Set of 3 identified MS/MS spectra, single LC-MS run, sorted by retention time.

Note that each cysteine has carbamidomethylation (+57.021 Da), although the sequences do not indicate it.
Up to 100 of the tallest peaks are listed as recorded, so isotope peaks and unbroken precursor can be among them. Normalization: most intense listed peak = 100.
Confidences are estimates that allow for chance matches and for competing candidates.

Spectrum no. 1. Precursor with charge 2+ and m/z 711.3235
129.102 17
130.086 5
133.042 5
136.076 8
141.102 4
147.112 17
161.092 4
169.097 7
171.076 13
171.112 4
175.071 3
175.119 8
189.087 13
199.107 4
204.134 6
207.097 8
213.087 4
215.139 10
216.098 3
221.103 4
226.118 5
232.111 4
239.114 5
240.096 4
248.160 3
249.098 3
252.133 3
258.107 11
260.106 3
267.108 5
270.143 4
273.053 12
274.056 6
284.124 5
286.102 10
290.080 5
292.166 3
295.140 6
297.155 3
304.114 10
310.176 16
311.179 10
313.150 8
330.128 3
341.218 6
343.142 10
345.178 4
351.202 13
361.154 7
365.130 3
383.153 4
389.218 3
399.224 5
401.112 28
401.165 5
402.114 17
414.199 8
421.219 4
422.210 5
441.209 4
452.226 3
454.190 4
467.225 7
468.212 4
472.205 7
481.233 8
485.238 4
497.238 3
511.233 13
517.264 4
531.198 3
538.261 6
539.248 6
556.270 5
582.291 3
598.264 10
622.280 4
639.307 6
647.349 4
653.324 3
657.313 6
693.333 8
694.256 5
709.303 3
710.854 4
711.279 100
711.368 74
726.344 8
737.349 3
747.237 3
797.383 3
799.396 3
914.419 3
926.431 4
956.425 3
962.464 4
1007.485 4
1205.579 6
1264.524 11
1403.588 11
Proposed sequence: TSDPAPTNTAATSST
Confidence in the match: 90%
Peak annotations: 161.092 a2, 171.076 b2-H2O, 189.087 b2, 207.097 y2, 286.102 b3-H2O, 304.114 b3, 383.153 b4-H2O, 401.165 b4, 454.190 b5-H2O, 472.205 b5, 956.425 b10

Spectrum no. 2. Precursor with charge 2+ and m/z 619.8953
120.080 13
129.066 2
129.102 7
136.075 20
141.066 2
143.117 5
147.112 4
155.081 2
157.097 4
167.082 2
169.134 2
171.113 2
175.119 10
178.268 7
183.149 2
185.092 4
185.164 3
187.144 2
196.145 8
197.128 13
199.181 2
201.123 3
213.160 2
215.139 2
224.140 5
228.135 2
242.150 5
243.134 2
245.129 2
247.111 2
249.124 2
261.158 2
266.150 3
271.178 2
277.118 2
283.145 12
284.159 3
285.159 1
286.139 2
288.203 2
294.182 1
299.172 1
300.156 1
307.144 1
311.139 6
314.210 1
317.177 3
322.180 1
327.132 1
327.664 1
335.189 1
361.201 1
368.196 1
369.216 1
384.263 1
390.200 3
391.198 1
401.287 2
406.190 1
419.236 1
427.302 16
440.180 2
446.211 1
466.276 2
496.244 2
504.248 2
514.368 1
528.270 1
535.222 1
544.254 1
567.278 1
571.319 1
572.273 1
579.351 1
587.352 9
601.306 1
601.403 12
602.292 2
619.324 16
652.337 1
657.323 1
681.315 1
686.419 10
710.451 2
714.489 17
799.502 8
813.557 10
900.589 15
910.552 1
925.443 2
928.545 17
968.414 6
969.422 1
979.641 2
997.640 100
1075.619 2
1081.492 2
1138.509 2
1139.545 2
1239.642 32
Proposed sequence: QLPSVISLLIR
Confidence in the match: 99%
Peak annotations: 175.119 y1, 224.140 b2-H2O, 242.150 b2, 266.150 int. PSV-H2O, 271.178 y2-NH3, 284.159 int. PSV, 288.203 y2, 314.210 int. ISL, 322.180 b3-NH3, 384.263 y3-NH3, 401.287 y3, 514.368 y4, 601.403 y5, 714.489 y6, 813.557 y7, 900.589 y8, 997.640 y9

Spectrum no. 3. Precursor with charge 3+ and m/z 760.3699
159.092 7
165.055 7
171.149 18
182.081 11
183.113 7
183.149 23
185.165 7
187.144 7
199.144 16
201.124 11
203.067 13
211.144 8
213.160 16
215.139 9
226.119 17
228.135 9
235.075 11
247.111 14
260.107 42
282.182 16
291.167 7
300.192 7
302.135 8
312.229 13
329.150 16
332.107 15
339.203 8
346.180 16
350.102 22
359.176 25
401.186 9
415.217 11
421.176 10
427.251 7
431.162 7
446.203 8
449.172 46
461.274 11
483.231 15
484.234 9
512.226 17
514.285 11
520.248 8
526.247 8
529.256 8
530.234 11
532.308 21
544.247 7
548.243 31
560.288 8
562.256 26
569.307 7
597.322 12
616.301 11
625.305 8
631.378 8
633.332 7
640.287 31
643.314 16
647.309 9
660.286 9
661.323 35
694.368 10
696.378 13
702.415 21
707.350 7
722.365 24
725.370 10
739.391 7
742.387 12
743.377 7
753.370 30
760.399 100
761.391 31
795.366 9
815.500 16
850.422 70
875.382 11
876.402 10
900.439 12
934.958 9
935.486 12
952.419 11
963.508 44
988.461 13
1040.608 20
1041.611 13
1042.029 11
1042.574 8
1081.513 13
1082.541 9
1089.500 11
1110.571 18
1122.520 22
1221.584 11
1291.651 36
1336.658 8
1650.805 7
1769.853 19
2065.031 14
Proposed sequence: MQVWDSQLPIGGPYHQIFY
Confidence in the match: 90%
Peak annotations: 159.092 W immonium, 182.081 y1, 260.107 b2, 329.150 y2, 359.176 b3, 660.286 b5, 694.368 y12-NH3(2+), 707.350 y5, 875.382 b7, 988.461 b8, 1081.513 y9, 1291.651 y11

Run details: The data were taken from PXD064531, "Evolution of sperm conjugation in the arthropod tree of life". Conditions of this sample: organism: Cuerna striata; material: spermatostyles (pooled from several males); extract: SDS-PAGE gel slice, in-gel tryptic digest; fraction: gel slice 3. The peptides come from proteins digested with trypsin. Instrument of acquisition: Orbitrap Fusion Lumos.